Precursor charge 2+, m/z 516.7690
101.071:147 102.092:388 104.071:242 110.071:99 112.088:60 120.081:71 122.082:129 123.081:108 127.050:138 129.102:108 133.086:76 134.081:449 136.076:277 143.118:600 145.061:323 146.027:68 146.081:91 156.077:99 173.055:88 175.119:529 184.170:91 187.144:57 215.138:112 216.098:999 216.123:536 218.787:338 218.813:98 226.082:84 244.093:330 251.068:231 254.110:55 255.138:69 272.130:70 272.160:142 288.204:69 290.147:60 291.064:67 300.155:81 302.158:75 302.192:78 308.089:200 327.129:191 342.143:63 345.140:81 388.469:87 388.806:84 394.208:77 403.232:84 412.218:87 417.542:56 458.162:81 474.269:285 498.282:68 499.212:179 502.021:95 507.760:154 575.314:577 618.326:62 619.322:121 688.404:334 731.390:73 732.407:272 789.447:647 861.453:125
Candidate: D(cam)ATLTALDR (confidence 45%); else (cam)-DATLTALDR (confidence 45%)
The site of the modification is ambiguous.
Source protein: Trifunctional enzyme subunit alpha, mitochondrial (HADHA, P40939) | Residues: 391-399 | Species: Homo sapiens | Measured neutral mass: 1031.523 Da
Peak identities (top candidate): 112.088: Imm-R-NH3 | 145.061: a1+ | 175.119: y1+ | 187.144: int TL-CO | 215.138: int TL | 216.098: a2+ | 226.082: b2-H2O+ | 244.093: b2+ | 290.147: y2+ | 300.155: int ALD | 327.129: b3-H2O+ | 345.140: b3+ | 403.232: y3+ | 474.269: y4+ | 507.760: precursor-H2O++ | 575.314: y5+ | 688.404: y6+ | 789.447: y7+

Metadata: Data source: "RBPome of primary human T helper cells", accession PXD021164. The sample was taken from Homo sapiens. Conditions of this sample: material: CD4+ T helper cells (TH0 culture); treatment: no UV crosslinking; extract: oligo-dT RNA interactome capture eluate, RNase treated. Digest: trypsin. Instrument: Q Exactive HF (fragmentation by HCD).